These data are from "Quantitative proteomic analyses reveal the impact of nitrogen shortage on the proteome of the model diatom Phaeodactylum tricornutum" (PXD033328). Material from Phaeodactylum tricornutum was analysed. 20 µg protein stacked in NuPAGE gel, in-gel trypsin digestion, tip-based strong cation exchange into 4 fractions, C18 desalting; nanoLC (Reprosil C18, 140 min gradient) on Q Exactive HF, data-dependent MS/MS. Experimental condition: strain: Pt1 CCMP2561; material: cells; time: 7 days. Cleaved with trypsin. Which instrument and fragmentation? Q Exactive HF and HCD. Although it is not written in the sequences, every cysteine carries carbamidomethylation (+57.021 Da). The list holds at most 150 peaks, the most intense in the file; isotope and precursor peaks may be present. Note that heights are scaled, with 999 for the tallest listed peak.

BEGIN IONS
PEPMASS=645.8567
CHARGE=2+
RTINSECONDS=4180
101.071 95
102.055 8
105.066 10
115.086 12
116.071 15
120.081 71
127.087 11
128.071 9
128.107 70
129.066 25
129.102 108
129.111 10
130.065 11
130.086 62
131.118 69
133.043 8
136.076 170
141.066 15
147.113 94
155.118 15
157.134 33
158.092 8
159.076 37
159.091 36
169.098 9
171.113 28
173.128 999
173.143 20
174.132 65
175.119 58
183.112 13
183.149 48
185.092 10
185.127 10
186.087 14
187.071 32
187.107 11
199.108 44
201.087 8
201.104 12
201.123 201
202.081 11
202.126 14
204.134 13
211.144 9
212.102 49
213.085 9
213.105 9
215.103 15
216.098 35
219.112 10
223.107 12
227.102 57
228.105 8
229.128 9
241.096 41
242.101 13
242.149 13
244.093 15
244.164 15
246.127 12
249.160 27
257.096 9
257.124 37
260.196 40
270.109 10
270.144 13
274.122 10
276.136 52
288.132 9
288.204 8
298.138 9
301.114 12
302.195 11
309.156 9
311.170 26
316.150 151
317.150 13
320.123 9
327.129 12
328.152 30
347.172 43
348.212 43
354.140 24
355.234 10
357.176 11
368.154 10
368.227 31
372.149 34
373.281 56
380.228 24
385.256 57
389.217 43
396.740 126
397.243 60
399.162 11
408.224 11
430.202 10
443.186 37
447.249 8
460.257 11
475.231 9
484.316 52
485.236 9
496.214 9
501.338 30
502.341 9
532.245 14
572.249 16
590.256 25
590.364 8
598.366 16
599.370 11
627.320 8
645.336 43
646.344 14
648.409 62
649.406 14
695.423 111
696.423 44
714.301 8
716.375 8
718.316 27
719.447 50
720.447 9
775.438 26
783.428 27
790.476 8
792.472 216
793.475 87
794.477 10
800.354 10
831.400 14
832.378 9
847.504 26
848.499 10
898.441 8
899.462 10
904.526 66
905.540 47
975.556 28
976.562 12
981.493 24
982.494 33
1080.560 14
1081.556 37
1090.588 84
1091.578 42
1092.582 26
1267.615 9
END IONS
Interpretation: TVDAGGAAFQLLK (confidence 99%)
Chemical formula: C58H95N15O18
Calculated mass: 1289.6980 Da
Error: +0.7 ppm
Matched intensity: 50%
Bonds covered: 11 of 12
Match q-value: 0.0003
From protein: RNA helicase (PHATRDRAFT_27821, B7G0R3)
Protein positions: 708-720
Protein's organism: Phaeodactylum tricornutum
Order not fixed by the main ion series: T1-V2
Identified fragments:
ion	m/z
a2	173.128
b2	201.123
b3	316.150
y1-18	129.102
immonium Q	101.071
y1	147.113
y11	1090.588
immonium F	120.081
y9	904.526
a2+i	174.132
y1-17	130.086
y5	648.409
y3	373.281
y4-17	484.316
int FQ	276.136
y6	719.447
int AFQ	347.172
int FQL	389.217
y2	260.196
int DA-28	159.076
int AGGA	257.124
int DA	187.071
y4	501.338
y10	975.556
y8	847.504
int AG	129.066
int VD	215.103
int DAG	244.093
b2+i	202.126
int AGG	186.087
int QL	242.149
b3+i	317.150
b2-18	183.112
y10+i	976.562
int DAGG	301.114
int AFQL	460.257
int VD-28	187.107
int AF	219.112
int QLL	355.234
y4+i	502.341
b3-18	298.138
y6+i	720.447
y7	790.476